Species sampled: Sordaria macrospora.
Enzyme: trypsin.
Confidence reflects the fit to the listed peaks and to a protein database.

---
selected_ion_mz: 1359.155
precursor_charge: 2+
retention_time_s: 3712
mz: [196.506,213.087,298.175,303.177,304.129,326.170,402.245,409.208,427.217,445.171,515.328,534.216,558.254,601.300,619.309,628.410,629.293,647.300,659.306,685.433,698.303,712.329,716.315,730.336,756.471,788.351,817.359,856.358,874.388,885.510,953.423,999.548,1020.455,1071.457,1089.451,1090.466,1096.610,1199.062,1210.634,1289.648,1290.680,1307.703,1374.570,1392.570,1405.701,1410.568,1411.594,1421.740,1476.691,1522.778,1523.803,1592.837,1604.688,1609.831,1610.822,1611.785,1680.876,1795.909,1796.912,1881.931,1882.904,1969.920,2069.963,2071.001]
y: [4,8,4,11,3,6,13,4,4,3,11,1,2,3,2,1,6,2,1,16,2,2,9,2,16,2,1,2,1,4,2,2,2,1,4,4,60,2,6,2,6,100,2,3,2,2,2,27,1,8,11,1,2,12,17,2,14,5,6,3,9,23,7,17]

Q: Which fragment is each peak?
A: 1307.70 is y12, 1096.61 is y10, 1421.74 is y13, 1969.92 is y19, 1610.82 is y15 isotope, 2071.00 is y20, 756.47 is y7, 685.43 is y6, 1680.88 is y16, 402.25 is y3, 1609.83 is y15, 303.18 is y2, 515.33 is y4, 1882.90 is y18, 213.09 is int(PD), 1522.78 is y14, 1796.91 is y17 isotope, 326.17 is int(PDI), 1210.63 is y11, 1290.68 is y12-NH3, 629.29 is b6-H2O, 1795.91 is y17, 885.51 is y8, 427.22 is int(PDIT), 1090.47 is b11-H2O, 304.13 is b3-H2O, 1392.57 is b14-H2O, 999.55 is y9, 647.30 is b6, 730.34 is b7-H2O, 619.31 is a6, 1604.69 is b16-NH3, 628.41 is y5, 817.36 is b8-H2O, 534.22 is b5

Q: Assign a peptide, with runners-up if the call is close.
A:
1. ASYPDITSSDASTNPNPNEAGLLVQR [99%]

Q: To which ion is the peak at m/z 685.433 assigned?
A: m/z 685.433, ion y6, the last 6 residues (GLLVQR), charge 1+.

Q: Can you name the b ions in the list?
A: b5 and b6.